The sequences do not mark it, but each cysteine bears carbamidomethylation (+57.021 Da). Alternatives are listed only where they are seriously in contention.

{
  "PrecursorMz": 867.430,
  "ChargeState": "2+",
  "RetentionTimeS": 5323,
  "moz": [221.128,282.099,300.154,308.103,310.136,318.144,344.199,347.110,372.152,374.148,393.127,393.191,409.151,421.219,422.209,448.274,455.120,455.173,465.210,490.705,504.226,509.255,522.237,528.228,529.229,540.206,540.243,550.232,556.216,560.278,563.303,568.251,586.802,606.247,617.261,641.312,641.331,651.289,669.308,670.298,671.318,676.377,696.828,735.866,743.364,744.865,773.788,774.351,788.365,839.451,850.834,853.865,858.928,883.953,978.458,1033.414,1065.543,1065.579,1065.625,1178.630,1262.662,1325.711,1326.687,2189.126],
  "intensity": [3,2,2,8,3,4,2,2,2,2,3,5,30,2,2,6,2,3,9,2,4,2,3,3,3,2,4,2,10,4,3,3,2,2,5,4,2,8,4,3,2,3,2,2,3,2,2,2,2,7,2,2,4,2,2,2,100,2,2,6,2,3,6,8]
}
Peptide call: TFCFLPEYLDSTLK
Match probability: 99%
Modified residues: only the fixed ones
Calculated mass: 1732.8382 Da
Share of listed intensity explained: 62%
Bond coverage: 8 of 13
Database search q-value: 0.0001
Source protein: Leukocyte elastase inhibitor (LOC113120923, A0A6P6RP84)
Protein positions: 97-110
Measured neutral mass: 1732.845 Da
Stretches of unproven order: T1-F2, P6-E7, S11-K14
Marked peaks: 448.274 [y4], 563.303 [y5], 676.377 [y6], 839.451 [y7], 1065.543 [y9], 1178.630 [y10], 1325.711 [y11], 743.364 [y12^2+], 409.151 [b3], 556.216 [b4], 669.308 [b5], 651.289 [b5-H2O], 221.128 [a2], 528.228 [a4], 641.312 [a5], 858.928 [precursor-NH3^2+], 308.103 [internal FC], 455.173 [internal FCF]

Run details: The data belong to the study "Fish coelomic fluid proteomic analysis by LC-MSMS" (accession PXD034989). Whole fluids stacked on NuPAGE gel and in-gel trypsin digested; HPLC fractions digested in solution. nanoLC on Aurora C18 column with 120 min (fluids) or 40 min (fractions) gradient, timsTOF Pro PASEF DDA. Proteins were cut into peptides with trypsin. Instrument = timsTOF Pro.